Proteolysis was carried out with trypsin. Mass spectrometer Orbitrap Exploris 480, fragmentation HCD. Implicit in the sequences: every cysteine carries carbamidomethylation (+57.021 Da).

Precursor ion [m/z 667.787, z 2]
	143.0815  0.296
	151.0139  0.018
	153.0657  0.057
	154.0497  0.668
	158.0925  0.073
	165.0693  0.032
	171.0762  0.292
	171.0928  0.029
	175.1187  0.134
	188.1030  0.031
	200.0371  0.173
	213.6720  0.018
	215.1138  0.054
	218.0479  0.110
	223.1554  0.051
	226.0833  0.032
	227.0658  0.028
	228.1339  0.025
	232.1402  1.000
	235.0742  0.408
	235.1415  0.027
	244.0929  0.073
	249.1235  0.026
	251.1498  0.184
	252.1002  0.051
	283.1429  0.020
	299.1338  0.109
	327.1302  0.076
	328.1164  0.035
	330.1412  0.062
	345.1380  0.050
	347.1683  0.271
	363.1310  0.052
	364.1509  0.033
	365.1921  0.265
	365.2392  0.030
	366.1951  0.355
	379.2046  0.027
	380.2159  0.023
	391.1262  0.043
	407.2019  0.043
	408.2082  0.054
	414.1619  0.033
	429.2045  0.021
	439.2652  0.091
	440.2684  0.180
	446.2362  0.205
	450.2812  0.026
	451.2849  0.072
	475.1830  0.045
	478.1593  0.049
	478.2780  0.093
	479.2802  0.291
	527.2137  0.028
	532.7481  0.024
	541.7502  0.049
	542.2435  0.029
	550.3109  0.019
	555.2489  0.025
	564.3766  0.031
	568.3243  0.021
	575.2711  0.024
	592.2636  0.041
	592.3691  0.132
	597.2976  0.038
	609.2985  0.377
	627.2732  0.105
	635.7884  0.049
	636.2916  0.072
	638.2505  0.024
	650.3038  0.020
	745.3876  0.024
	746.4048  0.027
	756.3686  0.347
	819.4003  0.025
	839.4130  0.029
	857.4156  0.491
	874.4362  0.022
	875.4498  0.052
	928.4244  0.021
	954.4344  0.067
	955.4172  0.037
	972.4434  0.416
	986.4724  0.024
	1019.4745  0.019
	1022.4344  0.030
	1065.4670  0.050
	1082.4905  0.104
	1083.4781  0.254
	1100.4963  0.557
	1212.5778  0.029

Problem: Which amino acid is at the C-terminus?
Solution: Arginine, i.e. R.

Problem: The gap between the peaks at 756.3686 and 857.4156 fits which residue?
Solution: Peak-to-peak difference 101.0470; matches threonine (T), residue mass 101.0477.

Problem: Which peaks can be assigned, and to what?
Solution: 175.1187 is y1, 232.1402 is y2, 347.1683 is y3, 446.2362 is y4, 609.2985 is y5, 756.3686 is y6, 857.4156 is y7, 429.2045 is y7²⁺, 972.4434 is y8, 1100.4963 is y9, 235.0742 is b2, 363.1310 is b3, 478.1593 is b4, 158.0925 is y1-NH3, 215.1138 is y2-NH3, 330.1412 is y3-NH3, 592.2636 is y5-NH3, 839.4130 is y7-H2O, 954.4344 is y8-H2O, 955.4172 is y8-NH3, 1082.4905 is y9-H2O, 1083.4781 is y9-NH3, 541.7502 is y9-H2O²⁺, 542.2435 is y9-NH3²⁺, 171.0762 is b2-CH4SO, 299.1338 is b3-CH4SO, 414.1619 is b4-CH4SO, 635.7884 is parent-CH4SO²⁺, 244.0929 is int(QD), 249.1235 is int(TF), 327.1302 is int(QDT-H2O), 345.1380 is int(QDT), 364.1509 is int(DTF), 391.1262 is int(M(+15.99)QD), 527.2137 is int(DTFY), 636.2916 is parent-CH4SO²⁺ M+1

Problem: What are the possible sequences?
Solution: SM(+15.99)QDTFYVDGR
Certainty: 99%

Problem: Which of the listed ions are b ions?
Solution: b2, b3 and b4.